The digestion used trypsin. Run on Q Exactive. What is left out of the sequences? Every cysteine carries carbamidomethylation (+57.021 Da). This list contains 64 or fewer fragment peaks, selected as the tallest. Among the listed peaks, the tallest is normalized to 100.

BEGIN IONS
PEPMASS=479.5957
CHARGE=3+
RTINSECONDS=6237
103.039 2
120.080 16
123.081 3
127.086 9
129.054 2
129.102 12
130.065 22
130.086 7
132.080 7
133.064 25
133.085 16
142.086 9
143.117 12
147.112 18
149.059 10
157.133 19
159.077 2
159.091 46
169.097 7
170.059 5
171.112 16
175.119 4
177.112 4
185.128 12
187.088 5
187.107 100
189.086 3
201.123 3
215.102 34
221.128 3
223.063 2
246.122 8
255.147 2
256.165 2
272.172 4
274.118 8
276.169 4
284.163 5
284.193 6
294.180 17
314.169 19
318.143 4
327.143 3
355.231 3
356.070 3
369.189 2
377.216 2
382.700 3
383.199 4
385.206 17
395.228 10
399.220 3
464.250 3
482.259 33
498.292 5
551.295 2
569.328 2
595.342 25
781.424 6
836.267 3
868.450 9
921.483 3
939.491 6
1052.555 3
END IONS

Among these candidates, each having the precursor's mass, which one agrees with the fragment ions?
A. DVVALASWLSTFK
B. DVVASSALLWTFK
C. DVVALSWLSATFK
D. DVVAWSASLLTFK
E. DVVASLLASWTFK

The peptide is DVVALASWLSTFK (A). Ion matches (b and y): 13 for A, 6 for B, 8 for C, 6 for D and 6 for E.

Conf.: 99%
Assigned peaks: y1 (147.112), y2 (294.180), y3 (395.228), y4 (482.259), y5 (595.342), y6 (781.424), y7 (868.450), y8 (939.491), b2 (215.102), b3 (314.169), b4 (385.206), b5 (498.292), b6 (569.328), y1-H2O (129.102), y1-NH3 (130.086), y2-H2O (276.169), y3-H2O (377.216), y4-H2O (464.250), y6-NH3(2+) (382.700), y8-H2O (921.483), a2 (187.107), VA-CO internal (143.117), AL-CO internal (157.133), AS internal (159.077), VA internal (171.112), AL internal (185.128), ST internal (189.086), LS internal (201.123), SW-CO internal (246.122), ALA internal (256.165), SW internal (274.118), VAL internal (284.193), VALA internal (355.231), imm(F) (120.080), imm(W) (159.091)